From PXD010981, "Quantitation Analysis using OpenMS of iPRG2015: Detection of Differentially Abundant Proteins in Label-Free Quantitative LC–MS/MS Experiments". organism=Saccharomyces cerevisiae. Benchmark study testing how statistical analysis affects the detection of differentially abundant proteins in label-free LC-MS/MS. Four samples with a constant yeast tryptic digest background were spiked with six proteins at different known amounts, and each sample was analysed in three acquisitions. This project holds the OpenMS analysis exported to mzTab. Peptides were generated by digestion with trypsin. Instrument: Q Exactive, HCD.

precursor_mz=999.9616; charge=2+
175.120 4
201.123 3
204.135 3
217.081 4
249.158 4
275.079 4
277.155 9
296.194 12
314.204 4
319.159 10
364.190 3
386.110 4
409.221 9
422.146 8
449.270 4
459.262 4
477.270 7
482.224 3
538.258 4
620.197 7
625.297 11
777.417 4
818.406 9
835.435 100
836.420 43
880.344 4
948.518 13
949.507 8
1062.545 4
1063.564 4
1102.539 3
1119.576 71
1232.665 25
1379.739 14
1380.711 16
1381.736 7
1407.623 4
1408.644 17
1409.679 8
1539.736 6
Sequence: TDENC(cam)FIGNIPLSEFSR (prob. 0.99)
Formula: C86H131N23O30S | Error: -3.3 ppm | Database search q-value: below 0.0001 | Protein: Vacuolar protein sorting/targeting protein VPS10 (PEP1, P32319) | Species: Saccharomyces cerevisiae | Neutral mass: 1997.909 Da | Order taken from the database: T1-D2, E3-N4, P11-L12, F15-S16
Peak labels:
175.120 4 y(1)
201.123 3 internal LS
204.135 3 ?
217.081 4 b(2)
249.158 4 ?
275.079 4 internal NC(cam)
277.155 9 ?
296.194 12 ?
314.204 4 ?
319.159 10 ?
364.190 3 ?
386.110 4 ?
409.221 9 y(3)
422.146 8 internal NC(cam)F
449.270 4 ?
459.262 4 ?
477.270 7 ?
482.224 3 ?
538.258 4 y(4)
620.197 7 b(5)
625.297 11 y(5)
777.417 4 ?
818.406 9 y(7)-NH3
835.435 100 y(7)
836.420 43 ?
880.344 4 b(7)
948.518 13 y(8)
949.507 8 ?
1062.545 4 y(9)
1063.564 4 ?
1102.539 3 y(10)-NH3
1119.576 71 y(10)
1232.665 25 y(11)
1379.739 14 y(12)
1380.711 16 ?
1381.736 7 ?
1407.623 4 ?
1408.644 17 ?
1409.679 8 ?
1539.736 6 y(13)